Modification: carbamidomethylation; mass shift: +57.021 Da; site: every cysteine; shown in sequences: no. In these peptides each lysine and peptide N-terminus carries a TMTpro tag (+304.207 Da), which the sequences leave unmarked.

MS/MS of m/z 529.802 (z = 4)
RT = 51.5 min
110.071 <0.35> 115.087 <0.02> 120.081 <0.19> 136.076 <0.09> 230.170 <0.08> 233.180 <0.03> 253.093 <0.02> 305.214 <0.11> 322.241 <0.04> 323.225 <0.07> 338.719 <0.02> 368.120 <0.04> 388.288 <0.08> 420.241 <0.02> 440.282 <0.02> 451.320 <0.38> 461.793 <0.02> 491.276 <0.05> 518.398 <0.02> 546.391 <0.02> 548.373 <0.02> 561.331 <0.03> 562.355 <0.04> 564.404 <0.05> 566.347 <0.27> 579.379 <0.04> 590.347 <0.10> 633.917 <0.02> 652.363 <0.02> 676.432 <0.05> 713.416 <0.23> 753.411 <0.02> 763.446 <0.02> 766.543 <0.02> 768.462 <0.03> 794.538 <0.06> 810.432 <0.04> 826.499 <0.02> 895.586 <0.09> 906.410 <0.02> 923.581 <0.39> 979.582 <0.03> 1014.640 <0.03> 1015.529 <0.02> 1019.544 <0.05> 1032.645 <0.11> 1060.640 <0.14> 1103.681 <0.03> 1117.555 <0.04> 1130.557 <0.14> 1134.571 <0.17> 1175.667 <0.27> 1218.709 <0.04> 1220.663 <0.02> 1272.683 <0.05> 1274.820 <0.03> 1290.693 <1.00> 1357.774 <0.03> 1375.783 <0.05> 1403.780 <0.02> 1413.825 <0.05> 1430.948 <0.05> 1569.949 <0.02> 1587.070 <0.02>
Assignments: 1290.693 (b6) | 923.581 (b3) | 451.320 (y1) | 110.071 (immonium H) | 566.347 (y2) | 1175.667 (b5) | 713.416 (y3) | 120.081 (immonium F) | 1060.640 (b4) | 305.214 (whole tag) | 1032.645 (a4) | 895.586 (a3) | 794.538 (b2) | 1272.683 (b6-H2O) | 1375.783 (a7) | 562.355 (int. KE) | 368.120 (int. HDD) | 253.093 (int. HD) | 826.499 (y4) | 1403.780 (b7) | 766.543 (a2)
Best candidate: GKEHDDIFDK
Estimated confidence: 0.99
Modifications: only the fixed ones
Calculated monoisotopic mass: 2115.1782 Da
Bonds covered: 8 of 9
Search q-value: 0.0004
Protein match: Dynamin-like GTPase OPA1, mitochondrial (Opa1, Q2TA68)
Protein positions: 690-699
Precursor neutral mass: 2115.179 Da

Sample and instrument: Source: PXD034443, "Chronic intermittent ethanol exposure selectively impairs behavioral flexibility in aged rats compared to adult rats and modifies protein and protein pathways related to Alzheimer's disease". In terms of species, the sample is from Rattus norvegicus. The sample: material: hippocampus; time: young adult (8 weeks old at start); tmt mix: ethanol gavage and water gavage rats; fraction: 1. Proteolysis was carried out with trypsin. Measured on Q Exactive HF.